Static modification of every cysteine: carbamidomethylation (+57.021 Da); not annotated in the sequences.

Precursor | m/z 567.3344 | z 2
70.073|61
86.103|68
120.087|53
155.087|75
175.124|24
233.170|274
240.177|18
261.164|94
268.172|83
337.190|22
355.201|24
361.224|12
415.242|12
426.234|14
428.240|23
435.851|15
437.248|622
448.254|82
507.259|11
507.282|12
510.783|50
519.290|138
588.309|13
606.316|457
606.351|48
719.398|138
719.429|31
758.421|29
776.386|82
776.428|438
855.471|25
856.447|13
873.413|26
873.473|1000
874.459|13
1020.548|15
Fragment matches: y1 +R 175.124; y3 +SV 361.224; y4 +S 448.254; y5 +A 519.290; y6 +S 606.316; y7 +L 719.398; y8 +G 776.428; y9 +P 873.473; y9++ 437.248; y10 +F 1020.548; y10++ 510.783; b2 +IF 261.164; b4 +PG 415.242; y6-H2O 588.309; y8-H2O 758.421; y9-H2O 855.471; y9-NH3 856.447; y9-H2O++ 428.240; a2 233.170; internal-PGL 268.172; internal-PGLS 355.201; internal-PGLSA 426.234
Proposed peptide: IFPGLSASSVR
ID confidence: 99%
Formula: C51H84N14O15
Mass error: +26.6 ppm
Cleavages seen: 9 of 10
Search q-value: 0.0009

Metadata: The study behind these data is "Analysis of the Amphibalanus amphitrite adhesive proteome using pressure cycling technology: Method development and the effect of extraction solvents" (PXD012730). Source organism: Amphibalanus amphitrite. The study develops a pressure cycling technology workflow for extracting and digesting proteins from acorn barnacle adhesive (gummy glue) for proteomics. It compares several extraction solvents under pressure (100% or 30% hexafluoroisopropanol, 8 M urea, 60% methanol and combinations), each in triplicate. Sample details: material: adhesive (gummy glue). Enzyme used for proteolysis: trypsin. The spectra were recorded on TripleTOF 5600.